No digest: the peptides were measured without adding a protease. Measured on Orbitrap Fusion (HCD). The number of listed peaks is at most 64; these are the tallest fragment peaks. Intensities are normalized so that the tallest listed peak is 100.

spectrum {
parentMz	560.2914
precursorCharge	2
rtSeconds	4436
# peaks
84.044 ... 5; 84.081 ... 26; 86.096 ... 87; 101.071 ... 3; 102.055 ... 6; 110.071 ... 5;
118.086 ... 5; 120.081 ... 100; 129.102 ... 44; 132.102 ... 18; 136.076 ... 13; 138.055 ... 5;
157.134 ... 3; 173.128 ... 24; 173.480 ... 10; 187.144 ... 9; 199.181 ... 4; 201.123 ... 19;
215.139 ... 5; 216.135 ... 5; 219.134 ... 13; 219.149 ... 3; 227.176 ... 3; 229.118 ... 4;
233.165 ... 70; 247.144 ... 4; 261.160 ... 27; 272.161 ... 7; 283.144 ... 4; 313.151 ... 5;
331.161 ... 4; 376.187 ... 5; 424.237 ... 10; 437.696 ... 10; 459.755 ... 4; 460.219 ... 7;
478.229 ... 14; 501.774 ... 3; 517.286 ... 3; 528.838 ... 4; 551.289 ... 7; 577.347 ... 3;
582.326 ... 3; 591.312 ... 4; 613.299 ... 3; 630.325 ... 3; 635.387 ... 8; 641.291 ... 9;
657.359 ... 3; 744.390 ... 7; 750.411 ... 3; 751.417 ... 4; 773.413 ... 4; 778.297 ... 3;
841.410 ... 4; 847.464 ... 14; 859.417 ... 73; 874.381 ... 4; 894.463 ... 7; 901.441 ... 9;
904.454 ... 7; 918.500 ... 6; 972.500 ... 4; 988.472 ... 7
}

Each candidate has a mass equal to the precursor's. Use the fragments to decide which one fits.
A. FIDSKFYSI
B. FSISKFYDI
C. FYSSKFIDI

A. Per candidate, the matched b and y ions number 11 for A, 3 for B and 5 for C.

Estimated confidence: secure, 99%
Annotation: Imm-K-NH3 = 84.081 | Imm-L/I = 86.096 | Imm-F = 120.081 | y1 = 132.102 | Imm-Y = 136.076 | y2-H2O = 201.123 | internal SK = 216.135 | y2 = 219.134 | internal ID = 229.118 | a2 = 233.165 | b2 = 261.160 | internal DSK-H2O = 313.151 | internal DSK = 331.161 | b3 = 376.187 | internal DSKF = 478.229 | parent-H2O++ = 551.289 | b5 = 591.312 | y5 = 657.359 | y6 = 744.390 | y7-H2O = 841.410 | y7 = 859.417 | b7 = 901.441 | y8 = 972.500 | b8 = 988.472
Probable co-eluting peptide: SLAPDTRLFV (2+, m/z 559.81): y1 = 118.086 | b3 = 272.161 | y5 = 635.387 | y6 = 750.411 | y7 = 847.464 | y8 = 918.500